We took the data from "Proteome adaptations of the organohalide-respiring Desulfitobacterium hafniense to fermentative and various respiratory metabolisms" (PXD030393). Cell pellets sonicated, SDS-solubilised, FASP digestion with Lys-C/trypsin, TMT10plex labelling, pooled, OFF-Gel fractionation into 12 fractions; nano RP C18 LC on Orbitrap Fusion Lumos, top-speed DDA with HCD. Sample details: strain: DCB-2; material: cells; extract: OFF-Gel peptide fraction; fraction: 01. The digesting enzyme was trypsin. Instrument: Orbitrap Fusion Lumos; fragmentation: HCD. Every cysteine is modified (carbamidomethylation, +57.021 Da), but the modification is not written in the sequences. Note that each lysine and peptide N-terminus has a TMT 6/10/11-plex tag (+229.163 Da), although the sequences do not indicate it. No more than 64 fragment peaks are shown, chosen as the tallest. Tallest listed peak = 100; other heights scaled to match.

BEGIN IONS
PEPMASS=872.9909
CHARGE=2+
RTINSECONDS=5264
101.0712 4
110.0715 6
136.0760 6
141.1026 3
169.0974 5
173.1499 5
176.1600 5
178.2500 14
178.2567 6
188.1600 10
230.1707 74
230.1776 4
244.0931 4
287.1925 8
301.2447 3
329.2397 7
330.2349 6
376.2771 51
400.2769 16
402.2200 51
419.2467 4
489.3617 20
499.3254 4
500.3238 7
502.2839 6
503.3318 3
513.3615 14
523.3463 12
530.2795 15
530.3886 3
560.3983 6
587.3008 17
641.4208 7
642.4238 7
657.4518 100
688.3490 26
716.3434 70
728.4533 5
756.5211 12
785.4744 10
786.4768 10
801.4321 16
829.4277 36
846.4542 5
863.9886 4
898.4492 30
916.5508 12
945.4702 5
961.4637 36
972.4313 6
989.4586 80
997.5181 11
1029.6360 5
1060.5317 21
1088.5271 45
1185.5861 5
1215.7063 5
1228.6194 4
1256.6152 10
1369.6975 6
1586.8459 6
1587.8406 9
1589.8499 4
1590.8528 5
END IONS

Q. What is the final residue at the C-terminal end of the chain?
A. K = lysine.

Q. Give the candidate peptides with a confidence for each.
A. GDQGEICVPALK
Estimated confidence: 99%

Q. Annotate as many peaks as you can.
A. 101.07 imm(Q), 141.10 int(PA-CO), 169.10 int(PA), 230.17 intact tag, 244.09 int(DQ), 287.19 b1, 376.28 y1, 402.22 b2, 489.36 y2, 502.28 a3, 530.28 b3, 560.40 y3, 587.30 b4, 657.45 y4, 688.35 a5, 716.34 b5, 756.52 y5, 801.43 a6, 829.43 b6, 863.99 precursor-H2O^2, 916.55 y6, 961.46 a7, 972.43 b7-NH3, 989.46 b7, 1029.64 y7, 1060.53 a8, 1088.53 b8, 1185.59 b9, 1215.71 y9, 1228.62 a10, 1256.62 b10, 1369.70 b11

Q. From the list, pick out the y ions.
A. y1, y2, y3, y4, y5, y6, y7 and y9.

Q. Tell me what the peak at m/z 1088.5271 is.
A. m/z: 1088.5271 | Ion: b8 | Description: the first 8 residues (GDQGEICV), charge 1+

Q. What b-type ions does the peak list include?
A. b1, b2, b3, b4, b5, b6, b7, b8, b9, b10 and b11.

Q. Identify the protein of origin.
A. Ribosome maturation factor RimM (rimM, B8FRL4), residues 131 to 142.